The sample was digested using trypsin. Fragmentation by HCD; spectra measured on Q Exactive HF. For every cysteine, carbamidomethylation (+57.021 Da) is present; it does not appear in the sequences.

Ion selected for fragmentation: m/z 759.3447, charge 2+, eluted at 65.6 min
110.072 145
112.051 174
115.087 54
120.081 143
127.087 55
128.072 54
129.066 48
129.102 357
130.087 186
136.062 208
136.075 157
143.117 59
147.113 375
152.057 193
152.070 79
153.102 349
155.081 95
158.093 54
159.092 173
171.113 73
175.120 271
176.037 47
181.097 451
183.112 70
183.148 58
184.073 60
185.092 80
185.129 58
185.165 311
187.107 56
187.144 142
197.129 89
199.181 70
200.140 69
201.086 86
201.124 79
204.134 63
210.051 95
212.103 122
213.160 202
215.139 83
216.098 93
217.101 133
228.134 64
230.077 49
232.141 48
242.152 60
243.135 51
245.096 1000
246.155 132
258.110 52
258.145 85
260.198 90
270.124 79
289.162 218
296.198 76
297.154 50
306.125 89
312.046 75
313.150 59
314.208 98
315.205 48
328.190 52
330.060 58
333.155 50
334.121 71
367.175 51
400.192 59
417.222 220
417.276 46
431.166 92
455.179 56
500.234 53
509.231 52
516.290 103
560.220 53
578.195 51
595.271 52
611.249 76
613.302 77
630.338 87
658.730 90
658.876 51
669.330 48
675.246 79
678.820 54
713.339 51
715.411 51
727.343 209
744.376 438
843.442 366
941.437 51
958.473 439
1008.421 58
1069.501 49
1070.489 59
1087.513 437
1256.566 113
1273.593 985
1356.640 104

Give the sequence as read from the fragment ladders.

Precursor m/z 759.3447 at 2+ works out to 1516.675 Da neutral mass.

y ladder, read from the C-terminal end, beginning with water plus a proton (19.018):
y1 175.120: +156.102 = R
y2 232.141: +57.021 = G
y3 289.162: +57.021 = G
y4 417.222: +128.060 = Q
y5 516.290: +99.068 = V
y6 630.338: +114.048 = N
y7 744.376: +114.038 = N
y8 843.442: +99.066 = V
y9 958.473: +115.031 = D
y10 1087.513: +129.040 = E
y11 1273.593: +186.080 = W
Taking the last y ion from MH+ leaves 244.09 = tentatively D + E, or M(+15.99) + P, order unknown

With a proton (1.007) as the starting point, the b ladder from the N-terminus reads:
b2 245.096: +244.089 = tentatively D + E, or M(+15.99) + P, order unknown
b4 560.220: +315.124 = tentatively E + W, order unknown
b5 675.246: +115.026 = D

Partial sequence: [244.089 Da]WEDVNNVQGGR.

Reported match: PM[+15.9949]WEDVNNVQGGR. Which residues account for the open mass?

244.089: PM[+15.9949], 244.088 by calculation
Whole peptide: calculated 1516.673 Da, measured 1516.675.

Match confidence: highly likely, 85%
Alternative assignments: P[+15.9949]MWEDVNNVQGGR, less likely, 15%
Peaks accounted for (top candidate): 245.10: b(2), 1273.59: y(11), 181.10: b(2)-CH4SO, 958.47: y(9), 744.38: y(7), 1087.51: y(10), 843.44: y(8), 175.12: y(1), 417.22: y(4), 289.16: y(3), 727.34: y(7)-NH3, 159.09: Imm-W, 217.10: a(2), 1256.57: y(11)-NH3, 1356.64: y(12)-CH4SO, 516.29: y(5), 630.34: y(6), 675.25: b(5), 613.30: y(6)-NH3, 611.25: b(5)-CH4SO, 334.12: int. M[+15.9949]W, 200.14: int. VQ-CO, 228.13: int. VQ, 400.19: y(4)-NH3, 1070.49: y(10)-NH3, 158.09: y(1)-NH3, 560.22: b(4), 941.44: y(9)-NH3, 578.20: int. M[+15.9949]WED, 367.18: b(3)-CH4SO, 1069.50: y(10)-H2O, 232.14: y(2)